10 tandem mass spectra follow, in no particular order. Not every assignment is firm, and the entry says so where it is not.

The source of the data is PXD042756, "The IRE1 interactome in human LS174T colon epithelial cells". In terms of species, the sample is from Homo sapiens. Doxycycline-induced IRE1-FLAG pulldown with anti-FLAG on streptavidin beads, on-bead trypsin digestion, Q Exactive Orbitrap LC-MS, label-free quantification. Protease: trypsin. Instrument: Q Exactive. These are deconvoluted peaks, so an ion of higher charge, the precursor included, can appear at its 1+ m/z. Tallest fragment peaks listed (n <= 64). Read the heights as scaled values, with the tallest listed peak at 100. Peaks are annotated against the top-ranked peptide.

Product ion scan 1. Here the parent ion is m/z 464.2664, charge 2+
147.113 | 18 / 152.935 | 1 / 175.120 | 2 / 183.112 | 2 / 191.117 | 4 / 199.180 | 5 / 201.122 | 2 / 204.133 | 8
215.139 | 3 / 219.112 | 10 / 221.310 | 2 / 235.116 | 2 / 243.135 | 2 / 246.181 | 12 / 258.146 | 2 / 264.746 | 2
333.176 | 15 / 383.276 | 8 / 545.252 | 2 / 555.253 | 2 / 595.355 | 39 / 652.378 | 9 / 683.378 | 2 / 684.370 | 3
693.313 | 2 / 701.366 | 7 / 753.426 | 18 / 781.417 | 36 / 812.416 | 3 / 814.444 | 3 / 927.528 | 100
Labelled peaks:
y1 +K: 147.113
y3 +GE: 333.176
y5 +PD: 545.252
y6 +R: 701.366
y7 +I: 814.444
b3 +LIR: 383.276
b5 +PD: 595.355
b6 +G: 652.378
b7 +E: 781.417
y2-H2O: 258.146
a2: 199.180
a7: 753.426
prec: 927.528
Shortlist:
* LIRPDGEK | confident
Molecular formula: C40H70N12O13; Precursor mass error: -0.3 ppm; Matched intensity: 80%; Protein match: Large ribosomal subunit protein uL23 (RPL23A, P62750); Residues: 127-134

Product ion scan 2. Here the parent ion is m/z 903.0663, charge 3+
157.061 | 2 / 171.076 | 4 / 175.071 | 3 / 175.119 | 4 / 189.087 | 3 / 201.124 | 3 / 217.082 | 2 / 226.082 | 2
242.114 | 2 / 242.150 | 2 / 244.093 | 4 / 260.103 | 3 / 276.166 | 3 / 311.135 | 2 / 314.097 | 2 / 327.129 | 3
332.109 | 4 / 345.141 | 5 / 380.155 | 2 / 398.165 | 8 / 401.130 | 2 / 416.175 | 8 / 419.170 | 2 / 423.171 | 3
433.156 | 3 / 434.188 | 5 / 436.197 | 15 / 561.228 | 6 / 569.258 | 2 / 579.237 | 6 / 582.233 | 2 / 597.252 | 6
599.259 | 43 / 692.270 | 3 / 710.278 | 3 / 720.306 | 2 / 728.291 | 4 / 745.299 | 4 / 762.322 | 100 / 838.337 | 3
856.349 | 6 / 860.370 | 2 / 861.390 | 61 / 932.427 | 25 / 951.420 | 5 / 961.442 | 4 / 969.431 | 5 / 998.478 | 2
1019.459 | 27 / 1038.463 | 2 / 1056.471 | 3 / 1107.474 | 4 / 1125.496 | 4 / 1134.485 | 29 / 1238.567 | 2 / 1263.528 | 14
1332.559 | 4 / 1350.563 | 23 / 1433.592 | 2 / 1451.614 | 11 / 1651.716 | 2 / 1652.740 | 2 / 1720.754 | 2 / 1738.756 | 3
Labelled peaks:
y1 +R: 175.119
y8: 932.427
y11 +SED: 1263.528
b2 +SS: 175.071
b5 +SAT: 434.188
b6 +Y: 597.252
b2-H2O: 157.061
b3-H2O: 244.093
b5-H2O: 416.175
b6-H2O: 579.237
b10-NH3: 1125.496
a6: 569.258
Shortlist:
* SSSATYM[+15.9949]ELRSLTSEDSAVYYCAR picked at isotope +1 | leaning

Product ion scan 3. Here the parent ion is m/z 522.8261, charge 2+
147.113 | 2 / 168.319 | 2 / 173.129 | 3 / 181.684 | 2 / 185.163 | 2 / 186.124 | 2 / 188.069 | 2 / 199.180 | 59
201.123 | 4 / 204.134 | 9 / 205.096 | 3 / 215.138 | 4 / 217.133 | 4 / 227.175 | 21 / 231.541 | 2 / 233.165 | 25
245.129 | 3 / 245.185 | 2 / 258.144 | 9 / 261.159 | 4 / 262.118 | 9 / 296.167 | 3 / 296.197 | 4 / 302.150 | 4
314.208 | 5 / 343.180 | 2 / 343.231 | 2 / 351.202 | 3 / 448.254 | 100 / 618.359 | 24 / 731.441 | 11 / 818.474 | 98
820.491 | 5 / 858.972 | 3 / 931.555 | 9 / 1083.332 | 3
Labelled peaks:
y1 +K: 147.113
y2 +G: 204.134
y3 +F: 351.202
y4 +P: 448.254
y6 +GL: 618.359
y7 +L: 731.441
y8 +S: 818.474
y9 +I: 931.555
b2 +II: 227.175
b3 +S: 314.208
y2-H2O: 186.124
b3-H2O: 296.197
a2: 199.180
internal IS-CO: 173.129
internal IS: 201.123
internal FG: 205.096
internal PF-CO: 217.133
internal PF: 245.129
internal SLG: 258.144
internal PFG: 302.150
Shortlist:
* IISLGLPFGK | confident
Molecular formula: C51H85N11O12; Precursor mass error: -0.3 ppm; Matched intensity: 84%; Protein match: Polypyrimidine tract-binding protein 3 (PTBP3, O95758); Residues: 75-84

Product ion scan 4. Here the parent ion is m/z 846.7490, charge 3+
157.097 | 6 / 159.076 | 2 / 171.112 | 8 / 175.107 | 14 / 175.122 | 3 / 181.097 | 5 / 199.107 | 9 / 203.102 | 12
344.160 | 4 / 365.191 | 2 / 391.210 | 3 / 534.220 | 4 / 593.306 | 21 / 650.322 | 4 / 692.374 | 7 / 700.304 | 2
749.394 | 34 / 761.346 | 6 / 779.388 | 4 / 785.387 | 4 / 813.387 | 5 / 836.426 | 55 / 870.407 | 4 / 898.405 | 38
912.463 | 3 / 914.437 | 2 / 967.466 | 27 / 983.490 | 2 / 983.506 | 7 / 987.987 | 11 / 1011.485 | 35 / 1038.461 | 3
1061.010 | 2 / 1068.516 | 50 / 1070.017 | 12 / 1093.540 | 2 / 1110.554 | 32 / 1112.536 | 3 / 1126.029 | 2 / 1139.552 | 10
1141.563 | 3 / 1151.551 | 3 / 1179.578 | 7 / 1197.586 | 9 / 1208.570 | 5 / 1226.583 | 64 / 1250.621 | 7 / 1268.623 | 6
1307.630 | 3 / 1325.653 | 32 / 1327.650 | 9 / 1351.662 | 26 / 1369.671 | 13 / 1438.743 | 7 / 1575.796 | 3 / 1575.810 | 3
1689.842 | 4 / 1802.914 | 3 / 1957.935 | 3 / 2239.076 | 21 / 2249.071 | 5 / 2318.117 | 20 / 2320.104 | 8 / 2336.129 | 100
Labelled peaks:
y3 +CLR: 391.210
y5 +TT: 593.306
y6 +V: 692.374
y7 +G: 749.394
y8 +S: 836.426
y9 +M: 967.466
y10 +T: 1068.516
y11 +A: 1139.552
y12 +S: 1226.583
y13 +V: 1325.653
y14 +L: 1438.743
y15 +H: 1575.796
y16 +N: 1689.842
y17 +L: 1802.914
y19++ +GD: 987.987
y21 +TY: 2239.076
y22 +P: 2336.129
b2 +TT: 203.102
b22++: 1126.029
y12-H2O: 1208.570
y13-H2O: 1307.630
y15-H2O++: 779.388
y19-NH3: 1957.935
y20-NH3++: 1061.010
y22-H2O: 2318.117
a2: 175.107
internal GV: 157.097
internal SA: 159.076
internal TP-CO: 171.112
internal TP-H2O: 181.097
internal TP: 199.107
internal LNH: 365.191
internal PTYGD: 534.220
Shortlist:
* TTPTYGDLNHLVSATMSGVTTCLR | confident
Molecular formula: C107H176N30O37S2; Precursor mass error: -0.1 ppm; Matched intensity: 67%

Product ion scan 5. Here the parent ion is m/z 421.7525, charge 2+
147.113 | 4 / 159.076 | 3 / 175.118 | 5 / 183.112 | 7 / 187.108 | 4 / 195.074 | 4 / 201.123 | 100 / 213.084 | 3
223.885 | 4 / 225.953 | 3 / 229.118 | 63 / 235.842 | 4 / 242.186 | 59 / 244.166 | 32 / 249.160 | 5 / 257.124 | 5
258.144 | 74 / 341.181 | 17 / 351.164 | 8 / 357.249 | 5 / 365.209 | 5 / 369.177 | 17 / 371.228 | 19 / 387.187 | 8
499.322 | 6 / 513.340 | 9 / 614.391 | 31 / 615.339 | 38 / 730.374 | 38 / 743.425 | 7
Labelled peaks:
y2 +KP: 244.166
y3 +L: 357.249
y5 +GV: 513.340
y6 +T: 614.391
y7 +E: 743.425
b2 +VE: 229.118
b4 +TG: 387.187
b4-H2O: 369.177
a2: 201.123
internal TG: 159.076
internal LK: 242.186
internal TGV: 258.144
internal TGVL: 371.228
Shortlist:
* VETGVLKP | confident
Molecular formula: C38H67N9O12; Precursor mass error: -0.6 ppm; Matched intensity: 73%

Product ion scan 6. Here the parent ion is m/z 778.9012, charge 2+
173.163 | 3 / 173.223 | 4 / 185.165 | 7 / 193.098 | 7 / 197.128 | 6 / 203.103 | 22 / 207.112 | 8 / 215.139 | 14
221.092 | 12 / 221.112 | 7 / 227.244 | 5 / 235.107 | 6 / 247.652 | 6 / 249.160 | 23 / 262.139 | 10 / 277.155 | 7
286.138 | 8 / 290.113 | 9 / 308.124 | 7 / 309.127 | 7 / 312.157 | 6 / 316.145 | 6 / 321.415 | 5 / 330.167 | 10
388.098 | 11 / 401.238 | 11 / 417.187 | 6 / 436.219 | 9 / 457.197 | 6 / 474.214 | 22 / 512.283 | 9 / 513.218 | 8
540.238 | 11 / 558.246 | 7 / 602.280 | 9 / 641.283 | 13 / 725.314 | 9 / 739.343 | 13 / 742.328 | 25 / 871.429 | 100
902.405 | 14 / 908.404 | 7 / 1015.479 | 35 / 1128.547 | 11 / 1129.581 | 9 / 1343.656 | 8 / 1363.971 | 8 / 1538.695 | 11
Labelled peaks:
y2 +DK: 262.139
y4 +PD: 474.214
y5 +Q: 602.280
y6 +H: 739.343
y7 +Y: 902.405
y8 +L: 1015.479
y9 +I: 1128.547
b2 +LT: 215.139
b3 +D: 330.167
y4-NH3: 457.197
b2-H2O: 197.128
b3-H2O: 312.157
Shortlist:
* LTDVILYHQPDDK | confident
Molecular formula: C70H109N17O23; Precursor mass error: -0.2 ppm; Matched intensity: 27%; Protein match: Heterogeneous nuclear ribonucleoprotein Q (SYNCRIP, O60506); Residues: 270-282

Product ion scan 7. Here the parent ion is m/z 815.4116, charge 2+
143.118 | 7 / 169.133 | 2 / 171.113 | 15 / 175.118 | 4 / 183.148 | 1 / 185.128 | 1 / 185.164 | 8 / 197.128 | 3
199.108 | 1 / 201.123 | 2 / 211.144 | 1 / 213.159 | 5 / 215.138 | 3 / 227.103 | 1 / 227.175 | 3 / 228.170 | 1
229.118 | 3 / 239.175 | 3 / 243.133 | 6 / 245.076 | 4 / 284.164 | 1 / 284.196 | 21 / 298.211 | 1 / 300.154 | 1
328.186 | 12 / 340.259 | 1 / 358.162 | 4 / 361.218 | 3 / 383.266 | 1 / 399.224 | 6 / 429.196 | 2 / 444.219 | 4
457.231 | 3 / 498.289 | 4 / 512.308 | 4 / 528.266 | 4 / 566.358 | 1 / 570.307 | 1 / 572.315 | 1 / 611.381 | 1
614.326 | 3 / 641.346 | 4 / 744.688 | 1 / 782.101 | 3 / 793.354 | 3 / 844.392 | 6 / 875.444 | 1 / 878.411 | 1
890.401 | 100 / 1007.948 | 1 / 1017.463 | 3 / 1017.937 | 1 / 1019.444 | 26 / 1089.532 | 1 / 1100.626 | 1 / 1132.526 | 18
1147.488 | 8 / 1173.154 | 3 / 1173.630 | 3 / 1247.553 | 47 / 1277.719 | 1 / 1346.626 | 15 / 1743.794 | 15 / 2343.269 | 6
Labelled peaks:
y1 +R: 175.118
y3 +SV: 361.218
y7: 793.354
y8 +P: 890.401
y9 +E: 1019.444
y10 +L: 1132.526
y11 +D: 1247.553
y12 +V: 1346.626
b2 +AV: 171.113
b3 +L: 284.196
b4 +V: 383.266
b5 +D: 498.289
b6 +L: 611.381
a2: 143.118
internal VL-CO: 185.164
internal EP-CO: 199.108
internal DL-CO: 201.123
internal VL: 213.159
internal LE-CO: 215.138
internal EP: 227.103
internal DL: 229.118
internal LE: 243.133
internal LVD: 328.186
internal DLE: 358.162
internal VDLE: 457.231
Shortlist:
* AVLVDLEPGT[+27.9949]MDSVR | leaning

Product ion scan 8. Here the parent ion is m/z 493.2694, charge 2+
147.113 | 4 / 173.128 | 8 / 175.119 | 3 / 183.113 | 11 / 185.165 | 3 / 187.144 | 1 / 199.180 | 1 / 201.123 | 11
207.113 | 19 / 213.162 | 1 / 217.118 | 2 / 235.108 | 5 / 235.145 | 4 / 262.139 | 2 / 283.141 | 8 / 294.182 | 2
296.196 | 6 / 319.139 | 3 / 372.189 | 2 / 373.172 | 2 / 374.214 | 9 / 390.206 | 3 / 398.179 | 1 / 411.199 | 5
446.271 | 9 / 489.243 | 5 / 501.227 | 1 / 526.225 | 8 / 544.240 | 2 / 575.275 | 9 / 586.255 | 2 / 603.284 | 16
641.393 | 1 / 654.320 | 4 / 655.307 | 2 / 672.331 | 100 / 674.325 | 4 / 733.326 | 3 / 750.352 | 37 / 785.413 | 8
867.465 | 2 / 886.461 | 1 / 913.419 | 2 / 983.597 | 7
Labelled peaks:
y1 +K: 147.113
y2 +D: 262.139
y5 +GQQ: 575.275
y6 +P: 672.331
y7 +I: 785.413
y8 +T: 886.461
b2 +VT: 201.123
y3-H2O: 372.189
y3-NH3: 373.172
y4-NH3: 501.227
y6-H2O: 654.320
y6-NH3: 655.307
b2-H2O: 183.113
b3-H2O: 296.196
a2: 173.128
internal PGQ: 283.141
internal PGQQ: 411.199
internal PGQQD: 526.225
Shortlist:
* VTIPGQQDK | confident
Molecular formula: C42H72N12O15; Precursor mass error: +0.2 ppm; Matched intensity: 56%; Protein match: Myosin-9 (MYH9, P35579); Residues: 308-316

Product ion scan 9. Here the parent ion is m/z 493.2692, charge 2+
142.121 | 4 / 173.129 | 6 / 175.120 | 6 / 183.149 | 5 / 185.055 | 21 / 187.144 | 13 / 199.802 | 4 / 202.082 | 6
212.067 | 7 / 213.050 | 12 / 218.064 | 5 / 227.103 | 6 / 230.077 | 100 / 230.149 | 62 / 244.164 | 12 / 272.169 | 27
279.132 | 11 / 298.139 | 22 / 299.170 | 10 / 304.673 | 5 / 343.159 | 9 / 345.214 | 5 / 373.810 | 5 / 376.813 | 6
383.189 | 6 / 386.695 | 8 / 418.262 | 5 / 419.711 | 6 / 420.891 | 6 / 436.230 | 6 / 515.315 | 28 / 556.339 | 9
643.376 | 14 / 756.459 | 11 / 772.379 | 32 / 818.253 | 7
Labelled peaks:
y2 +KP: 244.164
y3 +T: 345.214
y5 +GI: 515.315
y6 +Q: 643.376
y7 +I: 756.459
b2 +DN: 230.077
b3 +I: 343.159
b2-H2O: 212.067
b2-NH3: 213.050
a2: 202.082
internal IQG: 299.170
Shortlist:
* DNIQGITKP | confident
Molecular formula: C42H72N12O15; Precursor mass error: -0.2 ppm; Matched intensity: 42%; Protein match: Histone H4 (H4C1, P62805); Residues: 25-33

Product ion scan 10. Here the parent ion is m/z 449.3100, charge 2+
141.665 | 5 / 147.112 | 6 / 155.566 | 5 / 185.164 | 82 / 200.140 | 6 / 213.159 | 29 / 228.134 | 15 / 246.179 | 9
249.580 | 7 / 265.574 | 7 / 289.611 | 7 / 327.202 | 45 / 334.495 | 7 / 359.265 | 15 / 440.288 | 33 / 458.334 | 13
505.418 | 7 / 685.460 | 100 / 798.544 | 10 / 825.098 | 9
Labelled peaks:
y1 +K: 147.112
y2 +V: 246.179
y3 +I: 359.265
y4 +V: 458.334
y6 +NL: 685.460
y7 +L: 798.544
b2 +VL: 213.159
b3 +N: 327.202
b4 +L: 440.288
a2: 185.164
internal LN-CO: 200.140
internal LN: 228.134
Shortlist:
* VLNLVIVK | confident
Molecular formula: C43H80N10O10; Precursor mass error: -0.5 ppm; Matched intensity: 87%; Protein match: Small ribosomal subunit protein eS6 (RPS6, P62753); Residues: 108-115